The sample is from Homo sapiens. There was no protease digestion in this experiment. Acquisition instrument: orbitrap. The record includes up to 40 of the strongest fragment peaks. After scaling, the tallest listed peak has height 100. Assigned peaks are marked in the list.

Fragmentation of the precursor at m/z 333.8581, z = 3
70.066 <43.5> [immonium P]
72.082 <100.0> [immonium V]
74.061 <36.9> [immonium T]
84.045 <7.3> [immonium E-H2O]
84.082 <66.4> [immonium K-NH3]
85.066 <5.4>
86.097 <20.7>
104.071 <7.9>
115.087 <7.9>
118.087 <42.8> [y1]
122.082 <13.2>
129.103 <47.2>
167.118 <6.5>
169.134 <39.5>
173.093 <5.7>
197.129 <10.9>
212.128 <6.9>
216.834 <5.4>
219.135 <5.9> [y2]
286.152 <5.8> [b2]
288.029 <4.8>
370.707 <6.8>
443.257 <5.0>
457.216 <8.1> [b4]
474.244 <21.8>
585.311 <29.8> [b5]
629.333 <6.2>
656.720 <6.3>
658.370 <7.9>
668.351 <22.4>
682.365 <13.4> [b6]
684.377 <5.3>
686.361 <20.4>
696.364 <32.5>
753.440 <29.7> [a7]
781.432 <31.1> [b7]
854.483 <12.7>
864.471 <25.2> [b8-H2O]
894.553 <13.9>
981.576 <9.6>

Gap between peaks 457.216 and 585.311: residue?
The gap equals 128.095 and corresponds to lysine (K), which has a residue mass of 128.095.

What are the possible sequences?
* RENGKPVTV (0.99)

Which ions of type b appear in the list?
b2, b4, b5, b6 and b7.